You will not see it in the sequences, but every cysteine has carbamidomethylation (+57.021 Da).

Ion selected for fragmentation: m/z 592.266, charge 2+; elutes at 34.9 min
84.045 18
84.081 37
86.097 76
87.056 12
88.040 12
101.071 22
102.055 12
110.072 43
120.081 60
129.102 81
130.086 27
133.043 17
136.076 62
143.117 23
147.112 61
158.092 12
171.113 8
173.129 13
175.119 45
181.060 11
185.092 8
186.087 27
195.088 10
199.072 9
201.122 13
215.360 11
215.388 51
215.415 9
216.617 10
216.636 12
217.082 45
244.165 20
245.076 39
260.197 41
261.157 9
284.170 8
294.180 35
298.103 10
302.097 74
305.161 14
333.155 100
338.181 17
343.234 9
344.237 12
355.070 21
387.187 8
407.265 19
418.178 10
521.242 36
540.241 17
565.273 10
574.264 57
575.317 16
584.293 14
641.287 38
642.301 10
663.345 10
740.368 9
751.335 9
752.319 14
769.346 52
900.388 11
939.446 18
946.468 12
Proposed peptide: DEGIQTSYDR
Probability correct: 0.99
Monoisotopic mass: 1182.5153 Da; Matched intensity: 34%; Cleavages seen: 6 of 9; Observed mass: 1182.517 Da; Stretches of unproven order: D1-E2, S7-D9
Interpreted peaks:
84.045: Imm-E-H2O
86.097: Imm-L/I
88.040: a1
101.071: Imm-Q
102.055: Imm-E
136.076: Imm-Y
158.092: y1-NH3
175.119: y1
217.082: a2
245.076: b2
302.097: b3
540.241: y4
641.287: y5
751.335: y6-H2O
752.319: y6-NH3
769.346: y6
939.446: y8

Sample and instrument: Peptides were produced with trypsin as the protease. Fragment spectra were generated by HCD and measured on Q Exactive HF-X.